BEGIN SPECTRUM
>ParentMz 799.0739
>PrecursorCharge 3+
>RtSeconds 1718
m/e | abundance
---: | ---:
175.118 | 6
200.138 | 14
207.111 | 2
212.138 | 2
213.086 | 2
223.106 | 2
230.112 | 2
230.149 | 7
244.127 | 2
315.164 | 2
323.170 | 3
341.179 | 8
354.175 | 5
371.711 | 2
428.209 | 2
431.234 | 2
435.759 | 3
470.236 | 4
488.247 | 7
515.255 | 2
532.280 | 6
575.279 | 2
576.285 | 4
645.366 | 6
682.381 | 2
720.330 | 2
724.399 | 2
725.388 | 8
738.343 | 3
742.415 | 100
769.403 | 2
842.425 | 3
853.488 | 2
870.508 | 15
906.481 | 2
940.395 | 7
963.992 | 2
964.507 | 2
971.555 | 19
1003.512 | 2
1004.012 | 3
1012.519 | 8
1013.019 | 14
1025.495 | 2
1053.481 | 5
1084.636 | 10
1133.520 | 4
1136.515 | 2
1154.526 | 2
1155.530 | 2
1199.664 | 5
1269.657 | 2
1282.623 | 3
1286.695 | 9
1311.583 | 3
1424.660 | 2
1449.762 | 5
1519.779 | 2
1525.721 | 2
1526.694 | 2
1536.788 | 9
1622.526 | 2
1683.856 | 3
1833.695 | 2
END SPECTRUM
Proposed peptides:
1. GDAKPDKFSYSDLTKPLTQQR | 0.99
Modified residues: none; Elemental formula: C105H167N29O35; Calculated monoisotopic mass: 2394.2179 Da; Precursor mass error: -7.5 ppm; Matched intensity: 84%; Cleavages seen: 16 of 20; Organism: Flavobacterium johnsoniae
Peak identities: [(175.118, "y1"), (200.138, "int. AK"), (212.138, "int. TK-H2O"), (213.086, "int. PD"), (230.112, "int. TQ"), (230.149, "int. TK"), (244.127, "int. DK"), (315.164, "int. DAK"), (341.179, "int. KPD"), (354.175, "b4-H2O"), (371.711, "y6²⁺"), (431.234, "y3"), (435.759, "y7²⁺"), (488.247, "int. PDKF"), (515.255, "y4-NH3"), (532.280, "y4"), (575.279, "int. PDKFS"), (645.366, "y5"), (724.399, "y6-H2O"), (725.388, "y12²⁺"), (738.343, "int. PDKFSY"), (742.415, "y6"), (842.425, "y14²⁺"), (853.488, "y7-NH3"), (870.508, "y7"), (906.481, "y15²⁺"), (963.992, "y16²⁺"), (971.555, "y8"), (1003.512, "y17-H2O²⁺"), (1004.012, "y17-NH3²⁺"), (1012.519, "y17²⁺"), (1013.019, "y17²⁺ 13C"), (1084.636, "y9"), (1199.664, "y10"), (1286.695, "y11"), (1311.583, "b12"), (1424.660, "b13"), (1449.762, "y12"), (1519.779, "y13-NH3"), (1525.721, "b14"), (1536.788, "y13"), (1683.856, "y14")]

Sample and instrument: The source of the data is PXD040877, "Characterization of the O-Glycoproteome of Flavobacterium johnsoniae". Material from Flavobacterium johnsoniae UW101 was analysed. Sample details: strain: UW101; material: soluble fraction; extract: SDS-PAGE gel bands, trypsin digest. Protease used: trypsin. The data come from Orbitrap Fusion Lumos.